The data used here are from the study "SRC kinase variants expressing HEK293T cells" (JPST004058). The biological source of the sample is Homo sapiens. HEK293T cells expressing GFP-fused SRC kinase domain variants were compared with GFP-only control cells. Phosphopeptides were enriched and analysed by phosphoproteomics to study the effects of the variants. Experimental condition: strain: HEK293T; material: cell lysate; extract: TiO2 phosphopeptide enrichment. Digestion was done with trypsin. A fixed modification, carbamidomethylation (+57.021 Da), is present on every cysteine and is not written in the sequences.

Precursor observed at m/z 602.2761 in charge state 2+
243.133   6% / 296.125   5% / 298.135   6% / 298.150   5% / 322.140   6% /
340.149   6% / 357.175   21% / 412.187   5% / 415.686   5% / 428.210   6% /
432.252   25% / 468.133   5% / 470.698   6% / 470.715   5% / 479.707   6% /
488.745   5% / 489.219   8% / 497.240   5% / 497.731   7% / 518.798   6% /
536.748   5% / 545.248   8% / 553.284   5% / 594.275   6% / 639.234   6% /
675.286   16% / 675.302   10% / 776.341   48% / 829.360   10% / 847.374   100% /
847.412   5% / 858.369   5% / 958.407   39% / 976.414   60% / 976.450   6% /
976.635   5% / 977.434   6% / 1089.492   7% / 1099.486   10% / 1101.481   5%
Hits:
- NLEATY[Phospho]GTVR | high, 99%
Formula: C48H79N14O20P
Calculated mass: 1202.5333 Da
Error: +3.6 ppm
Share of listed intensity explained: 72%
Backbone bonds with an ion: 6 of 9
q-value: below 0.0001
Species: Homo sapiens
Measured neutral mass: 1202.538 Da
Residues the ladder does not order: G7-R10
Annotation:
243.133   6% "int(LE)" / 296.125   5% "?" / 298.135   6% "?" / 298.150   5% "?" / 322.140   6% "?" /
340.149   6% "b3-NH3" / 357.175   21% "b3" / 412.187   5% "?" / 415.686   5% "?" / 428.210   6% "b4" /
432.252   25% "y4" / 468.133   5% "?" / 470.698   6% "?" / 470.715   5% "?" / 479.707   6% "y8-H2O^2" /
488.745   5% "?" / 489.219   8% "?" / 497.240   5% "?" / 497.731   7% "?" / 518.798   6% "?" /
536.748   5% "y9-NH3^2" / 545.248   8% "y9^2" / 553.284   5% "prec-H3PO4^2" / 594.275   6% "?" / 639.234   6% "?" /
675.286   16% "y5" / 675.302   10% "?" / 776.341   48% "y6" / 829.360   10% "y7-H2O" / 847.374   100% "y7" /
847.412   5% "?" / 858.369   5% "?" / 958.407   39% "y8-H2O" / 976.414   60% "y8" / 976.450   6% "?" /
976.635   5% "?" / 977.434   6% "?" / 1089.492   7% "y9" / 1099.486   10% "?" / 1101.481   5% "?"